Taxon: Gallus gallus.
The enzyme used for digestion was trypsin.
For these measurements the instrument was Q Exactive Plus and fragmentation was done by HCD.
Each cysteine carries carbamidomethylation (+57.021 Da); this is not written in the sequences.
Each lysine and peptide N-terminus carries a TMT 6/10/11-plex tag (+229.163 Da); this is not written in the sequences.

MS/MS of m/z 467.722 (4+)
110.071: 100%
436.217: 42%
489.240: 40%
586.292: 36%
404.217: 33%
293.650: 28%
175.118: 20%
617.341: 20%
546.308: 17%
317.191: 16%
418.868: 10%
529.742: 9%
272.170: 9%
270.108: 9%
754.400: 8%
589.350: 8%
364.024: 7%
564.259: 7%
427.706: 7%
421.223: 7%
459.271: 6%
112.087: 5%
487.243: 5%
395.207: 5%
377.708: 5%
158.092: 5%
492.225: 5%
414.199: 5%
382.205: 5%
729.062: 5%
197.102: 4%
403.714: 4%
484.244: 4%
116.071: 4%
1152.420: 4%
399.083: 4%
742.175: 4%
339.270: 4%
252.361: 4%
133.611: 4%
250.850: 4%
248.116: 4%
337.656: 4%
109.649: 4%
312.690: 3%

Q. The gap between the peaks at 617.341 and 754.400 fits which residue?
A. Taking the difference yields 137.059, in agreement with histidine (H), residue mass 137.059.

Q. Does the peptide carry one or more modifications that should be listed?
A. Nope.

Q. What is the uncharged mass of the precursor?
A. A neutral mass of 1866.859 Da follows from (m/z − 1.00728) × 4.

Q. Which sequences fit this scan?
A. {"TQSAHSCGSHPGDAAR": "99%"}

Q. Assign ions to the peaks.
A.
175.118	y1
317.191	y3
489.240	y5
586.292	y6
293.650	y6²⁺
459.271	b2
546.308	b3
617.341	b4
754.400	b5
377.708	b5²⁺
421.223	b6²⁺
529.742	b8²⁺
158.092	y1-NH3
492.225	b7-H2O²⁺
564.259	b9-H2O²⁺
589.350	a4
270.108	int. PGD
110.071	immonium H
112.087	immonium R-NH3

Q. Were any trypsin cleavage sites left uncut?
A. None were missed.

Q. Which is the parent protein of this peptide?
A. TOG array regulator of axonemal microtubules 1 (FAM179B, A0A8V0YZJ4), residues 512 to 527.

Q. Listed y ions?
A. y1, y3, y5 and y6.